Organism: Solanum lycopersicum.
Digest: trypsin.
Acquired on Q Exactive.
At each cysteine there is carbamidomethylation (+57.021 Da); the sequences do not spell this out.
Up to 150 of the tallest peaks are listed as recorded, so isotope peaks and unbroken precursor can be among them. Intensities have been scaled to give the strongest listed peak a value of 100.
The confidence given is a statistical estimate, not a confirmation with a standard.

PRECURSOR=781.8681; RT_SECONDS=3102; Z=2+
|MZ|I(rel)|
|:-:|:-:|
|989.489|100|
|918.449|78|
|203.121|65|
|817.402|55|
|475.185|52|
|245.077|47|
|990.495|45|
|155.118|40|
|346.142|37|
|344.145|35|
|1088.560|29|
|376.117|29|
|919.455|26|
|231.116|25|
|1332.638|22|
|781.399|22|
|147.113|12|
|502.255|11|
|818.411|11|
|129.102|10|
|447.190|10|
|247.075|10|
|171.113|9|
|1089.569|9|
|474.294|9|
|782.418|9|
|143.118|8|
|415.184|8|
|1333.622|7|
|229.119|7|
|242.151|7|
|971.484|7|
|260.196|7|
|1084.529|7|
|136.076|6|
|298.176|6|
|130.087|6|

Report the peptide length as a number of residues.
Its length is 15 residues.

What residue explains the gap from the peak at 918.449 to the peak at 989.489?
For a gap of 71.040, the match is alanine (A), with residue mass 71.037.

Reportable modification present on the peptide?
No modifications to list.

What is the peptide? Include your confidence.
1. VMDEVATGGNDDVLK (90%)

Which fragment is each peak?
| m/z | ion |
|---|---|
| 129.10 | y(1)-H2O |
| 130.09 | y(1)-NH3 |
| 143.12 | int. VA-CO |
| 147.11 | y(1) |
| 171.11 | int. VA |
| 203.12 | a(2) |
| 229.12 | int. EV |
| 231.12 | b(2) |
| 245.08 | int. DE |
| 247.08 | int. MD |
| 260.20 | y(2) |
| 344.15 | int. DEV |
| 346.14 | b(3) |
| 376.12 | int. MDE |
| 415.18 | int. DEVA |
| 447.19 | a(4) |
| 474.29 | y(4) |
| 475.19 | b(4) |
| 817.40 | y(8) |
| 818.41 | y(8) isotope |
| 918.45 | y(9) |
| 919.46 | y(9) isotope |
| 971.48 | y(10)-H2O |
| 989.49 | y(10) |
| 990.50 | y(10) isotope |
| 1088.56 | y(11) |
| 1089.57 | y(11) isotope |
| 1332.64 | y(13) |

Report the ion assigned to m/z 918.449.
m/z: 918.449 | Ion: y(9) | Description: the last 9 residues (TGGNDDVLK), charge 1+

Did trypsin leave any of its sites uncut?
Missed sites: 0.